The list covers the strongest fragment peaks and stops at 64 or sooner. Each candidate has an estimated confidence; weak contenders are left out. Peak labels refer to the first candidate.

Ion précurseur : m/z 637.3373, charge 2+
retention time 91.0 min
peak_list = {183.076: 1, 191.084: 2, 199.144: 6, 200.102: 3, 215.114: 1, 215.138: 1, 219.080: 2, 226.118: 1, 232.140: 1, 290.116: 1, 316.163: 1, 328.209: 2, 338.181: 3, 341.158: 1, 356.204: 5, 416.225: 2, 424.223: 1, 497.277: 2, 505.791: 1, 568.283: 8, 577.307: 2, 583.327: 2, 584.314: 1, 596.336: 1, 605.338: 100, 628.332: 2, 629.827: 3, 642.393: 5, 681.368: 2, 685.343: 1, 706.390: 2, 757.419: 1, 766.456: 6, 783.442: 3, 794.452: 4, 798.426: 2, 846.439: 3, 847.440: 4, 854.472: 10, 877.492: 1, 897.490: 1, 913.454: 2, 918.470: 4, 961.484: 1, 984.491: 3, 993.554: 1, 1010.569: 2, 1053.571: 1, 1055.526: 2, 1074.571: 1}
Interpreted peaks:
183.08: b2-NH3
200.10: b2
215.11: y2-NH3
232.14: y2
316.16: y3-NH3
328.21: a3
356.20: b3
416.23: y4-CH4SO
568.28: b5
605.34: p-CH4SO²⁺
628.33: p-H2O²⁺
642.39: y6-CH4SO
681.37: b6
706.39: y6
757.42: y7-CH4SO
766.46: a7
794.45: b7
854.47: y8-CH4SO
877.49: b8-CH4SO
918.47: y8
1010.57: y9-CH4SO
1074.57: y9
Peptide: AQRPDLIM[Oxidation]TGR
Probability correct: 99%
Mods: oxidation on M8
Formula: C52H92N18O17S
Precursor mass error: -0.6 ppm
Share of listed intensity explained: 75%
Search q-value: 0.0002
Source protein: Glutamine synthetase (glnA, Q8KCK4)
Location: 214-224
Neutral mass: 1272.660 Da
Cleavage: one end was not made by the enzyme

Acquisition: organism=Chlorobaculum tepidum TLS. Conditions of this sample: material: whole cell lysate; time: 20 hours post incubation. The proteins had been digested by trypsin. The data were collected using HCD fragmentation.